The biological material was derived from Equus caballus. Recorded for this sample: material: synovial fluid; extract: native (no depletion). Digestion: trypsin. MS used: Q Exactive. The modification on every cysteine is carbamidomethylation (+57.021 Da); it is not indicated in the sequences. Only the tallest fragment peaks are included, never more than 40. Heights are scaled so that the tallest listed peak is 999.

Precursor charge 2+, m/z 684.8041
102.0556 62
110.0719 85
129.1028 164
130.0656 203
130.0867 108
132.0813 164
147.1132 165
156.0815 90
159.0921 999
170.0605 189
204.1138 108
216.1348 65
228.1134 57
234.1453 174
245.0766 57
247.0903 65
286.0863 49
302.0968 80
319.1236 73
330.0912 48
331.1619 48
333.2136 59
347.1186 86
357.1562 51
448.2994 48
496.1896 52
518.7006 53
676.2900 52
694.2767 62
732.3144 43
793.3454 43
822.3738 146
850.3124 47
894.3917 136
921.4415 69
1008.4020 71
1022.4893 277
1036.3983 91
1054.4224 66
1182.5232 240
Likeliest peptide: WCTVSNHEVSK plus a sodium ion in place of a proton (+21.982 Da), site not determined - 90%
Neutral mass: 1367.594 Da
Ion assignments:
102.0556 62 ?
110.0719 85 immonium H
129.1028 164 y1-H2O
130.0656 203 ?
130.0867 108 y1-NH3
132.0813 164 ?
147.1132 165 y1
156.0815 90 ?
159.0921 999 immonium W
170.0605 189 ?
204.1138 108 ?
216.1348 65 y2-H2O
228.1134 57 ?
234.1453 174 y2
245.0766 57 ?
247.0903 65 ?
286.0863 49 ?
302.0968 80 ?
319.1236 73 a2
330.0912 48 ?
331.1619 48 ?
333.2136 59 y3
347.1186 86 b2
357.1562 51 ?
448.2994 48 ?
496.1896 52 ?
518.7006 53 b8++
676.2900 52 precursor-NH3++
694.2767 62 ?
732.3144 43 ?
793.3454 43 ?
822.3738 146 y7
850.3124 47 ?
894.3917 136 ?
921.4415 69 y8
1008.4020 71 a8
1022.4893 277 y9
1036.3983 91 b8
1054.4224 66 ?
1182.5232 240 y10